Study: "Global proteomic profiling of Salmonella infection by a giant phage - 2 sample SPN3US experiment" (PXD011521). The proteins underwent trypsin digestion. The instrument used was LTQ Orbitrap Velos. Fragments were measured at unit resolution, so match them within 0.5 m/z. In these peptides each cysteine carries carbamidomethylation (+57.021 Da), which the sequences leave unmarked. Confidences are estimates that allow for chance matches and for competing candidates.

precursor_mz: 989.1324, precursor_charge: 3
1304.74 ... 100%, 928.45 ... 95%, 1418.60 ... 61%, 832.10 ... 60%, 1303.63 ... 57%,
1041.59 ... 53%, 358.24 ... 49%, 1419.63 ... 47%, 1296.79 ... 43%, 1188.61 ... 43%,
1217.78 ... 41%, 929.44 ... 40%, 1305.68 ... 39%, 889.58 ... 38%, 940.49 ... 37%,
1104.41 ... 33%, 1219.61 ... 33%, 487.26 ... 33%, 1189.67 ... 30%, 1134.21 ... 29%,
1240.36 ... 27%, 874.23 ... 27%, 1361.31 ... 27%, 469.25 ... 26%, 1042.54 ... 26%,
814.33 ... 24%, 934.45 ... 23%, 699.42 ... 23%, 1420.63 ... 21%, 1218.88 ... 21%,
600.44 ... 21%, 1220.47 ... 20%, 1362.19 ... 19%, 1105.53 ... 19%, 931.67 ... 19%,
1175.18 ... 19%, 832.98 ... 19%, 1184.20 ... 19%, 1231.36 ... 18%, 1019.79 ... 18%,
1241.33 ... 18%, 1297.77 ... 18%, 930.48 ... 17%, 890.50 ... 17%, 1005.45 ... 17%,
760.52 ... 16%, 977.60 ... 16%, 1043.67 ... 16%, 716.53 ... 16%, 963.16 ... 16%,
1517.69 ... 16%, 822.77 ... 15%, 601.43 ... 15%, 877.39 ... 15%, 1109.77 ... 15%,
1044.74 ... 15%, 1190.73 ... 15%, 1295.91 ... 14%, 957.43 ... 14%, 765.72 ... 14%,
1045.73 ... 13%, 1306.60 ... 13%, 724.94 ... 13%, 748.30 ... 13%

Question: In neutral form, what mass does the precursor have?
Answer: A neutral mass of 2964.375 Da follows from (m/z − 1.00728) × 3.

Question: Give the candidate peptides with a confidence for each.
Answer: FPEGTSEEQVDKTVDDFINDVIEPNK (prob. 99%)

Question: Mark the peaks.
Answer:
* 358.24 = y3
* 469.25 = y4-H2O
* 487.26 = y4
* 600.44 = y5
* 699.42 = y6
* 724.94 = b13++
* 748.30 = b7
* 814.33 = y7
* 832.10 = b15++
* 874.23 = y15++
* 877.39 = b8
* 889.58 = b16++
* 928.45 = y8
* 929.44 = y8 iso1
* 931.67 = y16++
* 940.49 = y25+++
* 963.16 = b17++
* 1005.45 = b9
* 1019.79 = b18++
* 1041.59 = y9
* 1042.54 = y9 iso1
* 1104.41 = b10
* 1105.53 = b10 iso1
* 1109.77 = y19++
* 1134.21 = b20++
* 1188.61 = y10
* 1189.67 = y10 iso1
* 1217.78 = y21++
* 1219.61 = b11
* 1220.47 = b11 iso1
* 1240.36 = b22++
* 1296.79 = y23++
* 1303.63 = y11
* 1304.74 = b23++
* 1361.31 = y24++
* 1418.60 = y12
* 1419.63 = y12 iso1
* 1517.69 = y13

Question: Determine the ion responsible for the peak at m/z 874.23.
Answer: At m/z 874.23: y15++, corresponding to the last 15 residues (KTVDDFINDVIEPNK), charge 2+.

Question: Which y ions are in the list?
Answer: y3, y4, y5, y6, y7, y8, y9, y10, y11, y12, y13, y15, y16, y19, y21, y23, y24 and y25.

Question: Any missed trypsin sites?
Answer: It contains 1, located after K12.

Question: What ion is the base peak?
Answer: m/z 1304.74 is identified as b23++, representing the first 23 residues (FPEGTSEEQVDKTVDDFINDVIE), charge 2+.